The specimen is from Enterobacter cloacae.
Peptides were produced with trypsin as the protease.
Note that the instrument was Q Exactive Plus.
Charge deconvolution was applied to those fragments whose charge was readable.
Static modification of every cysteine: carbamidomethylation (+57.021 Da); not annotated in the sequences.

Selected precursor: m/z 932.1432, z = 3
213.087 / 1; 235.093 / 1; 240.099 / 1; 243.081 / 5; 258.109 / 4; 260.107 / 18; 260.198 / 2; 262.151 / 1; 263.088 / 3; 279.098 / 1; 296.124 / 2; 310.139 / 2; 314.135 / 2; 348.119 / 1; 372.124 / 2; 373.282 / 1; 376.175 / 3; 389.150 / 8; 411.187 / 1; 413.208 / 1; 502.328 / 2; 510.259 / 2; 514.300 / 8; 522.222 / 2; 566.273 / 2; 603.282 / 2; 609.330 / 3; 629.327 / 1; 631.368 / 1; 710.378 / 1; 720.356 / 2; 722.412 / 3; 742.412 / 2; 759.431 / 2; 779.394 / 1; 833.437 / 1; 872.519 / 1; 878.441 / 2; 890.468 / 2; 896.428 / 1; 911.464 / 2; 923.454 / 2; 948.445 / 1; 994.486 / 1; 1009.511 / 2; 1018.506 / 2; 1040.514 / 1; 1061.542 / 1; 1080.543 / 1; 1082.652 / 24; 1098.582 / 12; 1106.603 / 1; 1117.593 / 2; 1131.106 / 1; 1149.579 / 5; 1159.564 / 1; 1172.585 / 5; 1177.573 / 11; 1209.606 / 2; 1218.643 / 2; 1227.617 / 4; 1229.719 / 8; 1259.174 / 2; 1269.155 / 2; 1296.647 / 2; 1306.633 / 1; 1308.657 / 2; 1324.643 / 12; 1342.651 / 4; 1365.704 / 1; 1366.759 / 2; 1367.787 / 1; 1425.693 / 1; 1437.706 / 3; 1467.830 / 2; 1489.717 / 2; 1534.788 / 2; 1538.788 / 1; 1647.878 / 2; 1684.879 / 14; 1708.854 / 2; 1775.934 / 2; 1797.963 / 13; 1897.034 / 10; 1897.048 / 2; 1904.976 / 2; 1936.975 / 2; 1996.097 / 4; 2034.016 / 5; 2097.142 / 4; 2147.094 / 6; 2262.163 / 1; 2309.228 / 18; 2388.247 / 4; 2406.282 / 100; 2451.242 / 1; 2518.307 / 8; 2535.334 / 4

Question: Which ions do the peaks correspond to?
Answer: 260.198: y2, 373.282: y3, 502.328: y4, 631.368: y5, 759.431: y6, 872.519: y7, 1082.652: y9, 1229.719: y10, 1467.830: y12, 1684.879: y14, 1797.963: y15, 1897.034: y16, 1996.097: y17, 2097.142: y18, 2309.228: y20, 2406.282: y21, 2535.334: y22, 260.107: b2, 389.150: b3, 1018.506: b18++, 2518.307: y22-NH3, 243.081: b2-NH3, 372.124: b3-NH3, 213.087: int PD, 240.099: int QE-H2O, 258.109: int QE, 296.124: int PDT-H2O, 310.139: int PPD, 314.135: int PDT, 411.187: int PPDT, 510.259: int PPDTV, 609.330: int PPDTVV, 710.378: int PLLQEE

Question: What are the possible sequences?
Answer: MQEPPDTVVLGCTHFPLLQEELLK, very high, 99%

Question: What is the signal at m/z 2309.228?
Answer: m/z 2309.228 is y20: the last 20 residues (PDTVVLGCTHFPLLQEELLK), charge 1+.